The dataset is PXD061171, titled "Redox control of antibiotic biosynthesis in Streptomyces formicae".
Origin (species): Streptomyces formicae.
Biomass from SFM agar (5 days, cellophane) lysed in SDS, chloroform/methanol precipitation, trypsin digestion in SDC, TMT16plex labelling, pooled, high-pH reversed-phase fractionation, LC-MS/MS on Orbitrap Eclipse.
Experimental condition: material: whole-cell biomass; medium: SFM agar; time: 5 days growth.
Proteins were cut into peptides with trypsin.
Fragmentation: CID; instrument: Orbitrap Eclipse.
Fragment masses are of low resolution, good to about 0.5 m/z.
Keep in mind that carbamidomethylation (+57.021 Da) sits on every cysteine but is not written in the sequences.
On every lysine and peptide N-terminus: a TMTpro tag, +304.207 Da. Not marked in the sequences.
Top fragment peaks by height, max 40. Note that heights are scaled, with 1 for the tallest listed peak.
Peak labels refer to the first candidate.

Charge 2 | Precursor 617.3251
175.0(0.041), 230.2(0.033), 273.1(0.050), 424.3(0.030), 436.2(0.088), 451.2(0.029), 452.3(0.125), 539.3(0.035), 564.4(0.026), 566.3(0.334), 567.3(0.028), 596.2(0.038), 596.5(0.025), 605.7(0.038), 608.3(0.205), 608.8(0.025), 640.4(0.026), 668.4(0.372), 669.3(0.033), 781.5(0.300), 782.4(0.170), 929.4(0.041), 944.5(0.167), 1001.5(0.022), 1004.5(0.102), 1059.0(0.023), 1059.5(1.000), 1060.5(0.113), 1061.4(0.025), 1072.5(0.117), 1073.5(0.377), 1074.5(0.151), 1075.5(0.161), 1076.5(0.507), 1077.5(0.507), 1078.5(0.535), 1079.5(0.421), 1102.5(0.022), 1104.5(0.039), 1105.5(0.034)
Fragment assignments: 175.0 -> y1 +R; 566.3 -> y4 +IYD; 782.4 -> y6 +SE; 452.3 -> b1 +F; 539.3 -> b2 +S; 668.4 -> b3 +E; 781.5 -> b4 +I; 944.5 -> b5 +Y; 1059.5 -> b6 +D; 273.1 -> y2-NH3; 436.2 -> y3-NH3; 424.3 -> a1; 640.4 -> a3; 608.3 -> p-H2O++; 567.3 -> y4 M+1; 669.3 -> b3 M+1; 1060.5 -> b6 M+1
Candidates, best first:
1) FSEIYDR - probable, 90%
2) FSELYDR - outside chance, 10%
These differ only by I and L, which have the same mass.
Modified residues: only the fixed ones; Chemical formula: C50[13C]7H85N11[15N]2O17; Calculated monoisotopic mass: 1232.6362 Da; Bonds covered: 6 of 6; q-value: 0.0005; Observed mass: 1232.636 Da; Order not shown by the fragments: none